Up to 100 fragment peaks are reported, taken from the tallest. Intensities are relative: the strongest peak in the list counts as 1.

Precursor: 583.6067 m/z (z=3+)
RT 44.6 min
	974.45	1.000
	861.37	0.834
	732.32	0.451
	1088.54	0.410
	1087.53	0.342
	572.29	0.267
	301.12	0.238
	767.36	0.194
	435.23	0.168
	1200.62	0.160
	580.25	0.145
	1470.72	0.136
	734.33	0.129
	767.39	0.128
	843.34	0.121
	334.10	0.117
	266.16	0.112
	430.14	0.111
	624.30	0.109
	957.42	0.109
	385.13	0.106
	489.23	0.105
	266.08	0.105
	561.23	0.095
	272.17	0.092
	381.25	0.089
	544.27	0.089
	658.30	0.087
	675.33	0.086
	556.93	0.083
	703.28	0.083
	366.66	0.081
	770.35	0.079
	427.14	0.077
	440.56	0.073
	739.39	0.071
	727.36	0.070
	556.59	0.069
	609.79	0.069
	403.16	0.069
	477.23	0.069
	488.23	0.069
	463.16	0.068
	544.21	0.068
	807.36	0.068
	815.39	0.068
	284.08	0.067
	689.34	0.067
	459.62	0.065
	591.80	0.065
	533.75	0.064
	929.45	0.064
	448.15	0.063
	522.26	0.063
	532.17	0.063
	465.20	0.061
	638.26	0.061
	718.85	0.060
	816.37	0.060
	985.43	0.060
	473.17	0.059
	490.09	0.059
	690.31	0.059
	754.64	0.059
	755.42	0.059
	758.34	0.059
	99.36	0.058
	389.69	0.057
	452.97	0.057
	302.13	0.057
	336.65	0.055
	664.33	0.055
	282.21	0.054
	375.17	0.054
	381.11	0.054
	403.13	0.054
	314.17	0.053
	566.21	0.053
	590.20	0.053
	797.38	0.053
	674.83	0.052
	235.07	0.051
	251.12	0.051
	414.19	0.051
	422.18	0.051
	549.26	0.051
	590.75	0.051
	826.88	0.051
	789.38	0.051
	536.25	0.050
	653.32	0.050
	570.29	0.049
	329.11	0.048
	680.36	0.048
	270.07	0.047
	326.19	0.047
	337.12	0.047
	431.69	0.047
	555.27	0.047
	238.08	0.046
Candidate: TNDAM[Oxidation]IIIEC[Carbamidomethyl]HYPR
Confidence: 0.99
Modifications: oxidation on M5 and carbamidomethylation on C10
Molecular formula: C74H117N21O24S2
Monoisotopic mass: 1747.8022 Da
Precursor error: -2.2 ppm
Share of listed intensity explained: 48%
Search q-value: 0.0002
Protein match: Zona pellucida sperm-binding protein 3 (LOC115197261, A0A673XVQ4)
Position in protein: 188-201
Peak annotations: y7 at 974.45; y6 at 861.37; y5 at 732.32; y8 M+1 at 1088.54; y8 at 1087.53; y4 at 572.29; y12^2 at 767.36; y3 at 435.23; y9 at 1200.62; int(DAM[Oxidation]) at 334.10; y7-NH3 at 957.42; b4-NH3 at 385.13; y2 at 272.17; y8^2 at 544.27; y5^2 at 366.66; int(EC[Carbamidomethyl]H) at 427.14; int(IEC[Carbamidomethyl]) at 403.16; y9-H2O^2 at 591.80; int(NDAM[Oxidation]) at 448.15; b5-NH3 at 532.17; b7-NH3 at 758.34; int(EC[Carbamidomethyl]HY) at 590.20; y6-H2O^2 at 422.18; y4-NH3 at 555.27

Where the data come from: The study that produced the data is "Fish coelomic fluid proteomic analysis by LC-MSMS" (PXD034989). Digestion enzyme: trypsin. Acquisition instrument: timsTOF Pro.